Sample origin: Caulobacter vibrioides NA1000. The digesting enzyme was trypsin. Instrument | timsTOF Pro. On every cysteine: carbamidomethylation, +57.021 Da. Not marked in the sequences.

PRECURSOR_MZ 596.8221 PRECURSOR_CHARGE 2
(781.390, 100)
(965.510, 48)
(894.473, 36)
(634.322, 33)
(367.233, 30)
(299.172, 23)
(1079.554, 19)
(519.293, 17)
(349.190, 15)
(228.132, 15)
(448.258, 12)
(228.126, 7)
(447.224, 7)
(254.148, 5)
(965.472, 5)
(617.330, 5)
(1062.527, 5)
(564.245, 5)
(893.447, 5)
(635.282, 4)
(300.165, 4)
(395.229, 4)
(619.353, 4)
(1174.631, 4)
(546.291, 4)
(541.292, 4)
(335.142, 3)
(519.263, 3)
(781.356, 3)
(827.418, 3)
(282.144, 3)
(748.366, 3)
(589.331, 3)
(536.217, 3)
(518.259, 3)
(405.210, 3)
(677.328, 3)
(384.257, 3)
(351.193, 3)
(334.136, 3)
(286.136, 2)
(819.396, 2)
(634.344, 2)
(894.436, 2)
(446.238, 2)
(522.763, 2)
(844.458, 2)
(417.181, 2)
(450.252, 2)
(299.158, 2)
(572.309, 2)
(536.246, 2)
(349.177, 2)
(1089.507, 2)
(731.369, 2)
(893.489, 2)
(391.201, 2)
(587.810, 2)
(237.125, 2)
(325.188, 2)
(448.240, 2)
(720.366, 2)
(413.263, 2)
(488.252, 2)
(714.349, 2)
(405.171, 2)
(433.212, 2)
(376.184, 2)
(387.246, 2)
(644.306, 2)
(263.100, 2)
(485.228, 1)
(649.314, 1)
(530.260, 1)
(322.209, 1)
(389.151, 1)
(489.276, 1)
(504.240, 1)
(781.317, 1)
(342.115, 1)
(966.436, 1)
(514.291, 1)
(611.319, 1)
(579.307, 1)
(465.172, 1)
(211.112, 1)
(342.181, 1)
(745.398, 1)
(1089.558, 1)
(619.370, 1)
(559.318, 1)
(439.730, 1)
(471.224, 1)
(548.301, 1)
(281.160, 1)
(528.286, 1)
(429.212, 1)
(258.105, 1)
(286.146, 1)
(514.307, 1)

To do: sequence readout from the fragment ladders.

The precursor m/z of 596.8221 at charge 2+ translates to a neutral mass of 1191.630 Da.

In the y series, reading runs from the C-terminus and begins at water plus a proton (19.018):
y ion 349.190: +330.172 = a gap (residues unknown)
y ion 448.258: +99.068 = V
y ion 519.293: +71.035 = A
y ion 634.322: +115.029 = D
y ion 781.390: +147.068 = F
y ion 894.473: +113.083 = L/I
y ion 965.510: +71.037 = A
y ion 1079.554: +114.044 = N
Delta mass, final y ion to intact peptide (MH+): 113.08 = L/I

Beginning at a proton (1.007), read the b ions from the N-terminus:
b2 228.132: +227.125 = possibly A + R, or L/I + N, or Q + V (order not shown)
b3 299.172: +71.040 = A
b5 559.318: +260.146 = possibly F + L/I (order not shown)
b ion 844.458: +285.140 = possibly E + R, or V + W (order not shown)
MH+ less water exceeds the last b ion by 330.17, corresponding to a gap (residues unknown)

So far the sequence reads LNALFDAV[330.172 Da], with masses in place of the unread parts. I and L are not distinguished.

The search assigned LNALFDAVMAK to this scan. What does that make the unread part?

330.172 Da is MAK, whose residues add up to 330.173.
The peptide's calculated mass is 1191.632 Da.

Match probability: 99%
Peak identities: y3 (349.190), y4 (448.258), y5 (519.293), y6 (634.322), y7 (781.390), y7++ (391.201), y8 (894.473), y9 (965.510), y10 (1079.554), b2 (228.132), b3 (299.172), b5 (559.318), b8 (844.458), y10-NH3 (1062.527), b3-H2O (281.160), b3-NH3 (282.144), b4-NH3 (395.229), int(LFD) (376.184), int(DAVM) (417.181), int(NALF) (446.238), int(ALFD) (447.224)